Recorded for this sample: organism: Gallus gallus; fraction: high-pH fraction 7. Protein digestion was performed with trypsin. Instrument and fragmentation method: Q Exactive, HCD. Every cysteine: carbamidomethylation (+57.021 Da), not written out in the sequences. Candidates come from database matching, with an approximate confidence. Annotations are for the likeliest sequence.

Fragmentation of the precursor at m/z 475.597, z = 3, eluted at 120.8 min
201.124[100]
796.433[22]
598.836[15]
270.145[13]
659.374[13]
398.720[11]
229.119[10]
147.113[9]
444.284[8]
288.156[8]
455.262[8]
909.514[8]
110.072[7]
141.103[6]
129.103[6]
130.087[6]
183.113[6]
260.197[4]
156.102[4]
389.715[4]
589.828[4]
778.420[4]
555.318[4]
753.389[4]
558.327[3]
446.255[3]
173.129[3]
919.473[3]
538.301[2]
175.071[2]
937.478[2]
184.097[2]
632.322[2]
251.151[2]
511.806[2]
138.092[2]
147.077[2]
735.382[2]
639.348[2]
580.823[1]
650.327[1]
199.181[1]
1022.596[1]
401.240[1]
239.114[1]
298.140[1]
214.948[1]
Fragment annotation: 147.113 = y1; 260.197 = y2; 444.284 = y4; 558.327 = y5; 659.374 = y6; 796.433 = y7; 398.720 = y7++; 909.514 = y8; 455.262 = y8++; 1022.596 = y9; 511.806 = y9++; 555.318 = y10++; 598.836 = y11++; 229.119 = b2; 129.103 = y1-H2O; 130.087 = y1-NH3; 778.420 = y7-H2O; 389.715 = y7-H2O++; 446.255 = y8-H2O++; 589.828 = y11-H2O++; 298.140 = b3-H2O; 201.124 = a2; 288.156 = a3; 147.077 = internal SS-CO; 175.071 = internal SS; 239.114 = internal HT; 251.151 = internal IH; 401.240 = internal LSSI; 110.072 = immonium H
Candidate sequences: {"DLSSIIHTNPSLK": 0.99}
Modified residues: none; Formula: C62H105N17O21; Calculated mass: 1423.7671 Da; Explained intensity: 83%; Bond coverage: 10 of 12; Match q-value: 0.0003